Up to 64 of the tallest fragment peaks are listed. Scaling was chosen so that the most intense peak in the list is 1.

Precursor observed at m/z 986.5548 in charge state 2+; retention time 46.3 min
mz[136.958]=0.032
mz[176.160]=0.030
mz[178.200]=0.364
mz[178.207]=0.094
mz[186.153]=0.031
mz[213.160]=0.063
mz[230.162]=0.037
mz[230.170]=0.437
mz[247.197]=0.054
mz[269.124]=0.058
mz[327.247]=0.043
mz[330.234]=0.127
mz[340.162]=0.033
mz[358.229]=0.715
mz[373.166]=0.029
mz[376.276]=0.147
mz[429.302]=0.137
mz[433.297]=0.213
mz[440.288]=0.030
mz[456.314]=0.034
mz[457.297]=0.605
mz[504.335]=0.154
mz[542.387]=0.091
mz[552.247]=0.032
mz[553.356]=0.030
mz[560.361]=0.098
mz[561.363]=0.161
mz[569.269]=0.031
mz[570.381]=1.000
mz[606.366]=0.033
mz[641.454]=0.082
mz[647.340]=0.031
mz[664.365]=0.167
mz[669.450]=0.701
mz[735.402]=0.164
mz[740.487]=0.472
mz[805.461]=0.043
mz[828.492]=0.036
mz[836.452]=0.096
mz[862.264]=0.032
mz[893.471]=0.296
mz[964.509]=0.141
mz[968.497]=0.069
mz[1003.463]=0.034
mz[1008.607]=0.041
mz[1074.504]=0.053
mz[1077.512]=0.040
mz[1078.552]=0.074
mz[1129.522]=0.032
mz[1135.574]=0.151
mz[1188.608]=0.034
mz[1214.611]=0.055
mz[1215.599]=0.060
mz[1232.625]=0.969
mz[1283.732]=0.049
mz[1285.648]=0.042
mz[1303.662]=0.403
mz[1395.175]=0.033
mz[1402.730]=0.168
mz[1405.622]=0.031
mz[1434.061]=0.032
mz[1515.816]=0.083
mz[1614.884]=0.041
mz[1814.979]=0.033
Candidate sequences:
1) [+229.1629]-QVLVAPGNAGTAC[+57.0215]AGK[+229.1629]	0.99
Modifications: a TMT 6/10/11-plex tag on the N-terminus, carbamidomethylation on C13 and a TMT 6/10/11-plex tag on K16
Precursor error: -1.4 ppm
Species: Mus musculus
Precursor neutral mass: 1971.095 Da
Peak assignments:
  213.160 VL internal
  230.170 intact tag
  269.124 PGN internal
  330.234 a1
  340.162 APGN internal
  358.229 b1
  376.276 y1
  429.302 a2
  433.297 y2
  457.297 b2
  504.335 y3
  542.387 a3
  553.356 b3-NH3
  570.381 b3
  641.454 a4
  647.340 y4-NH3
  664.365 y4
  669.450 b4
  735.402 y5
  740.487 b5
  836.452 y6
  893.471 y7
  964.509 y8
  1008.607 b8
  1078.552 y9
  1135.574 y10
  1214.611 y11-H2O
  1215.599 y11-NH3
  1232.625 y11
  1285.648 y12-H2O
  1303.662 y12
  1402.730 y13
  1515.816 y14
  1614.884 y15

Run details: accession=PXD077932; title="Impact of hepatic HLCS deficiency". Origin (species): Mus musculus. The sample: run type: fraction series; material: liver; genotype: Hlcs floxed; time: 24 h fasted; tmt mix: eGFP-injected control and iCre-injected Hlcs liver knockout; fraction: 8. The protease used was trypsin. Run on Orbitrap Fusion Lumos, fragmented with HCD.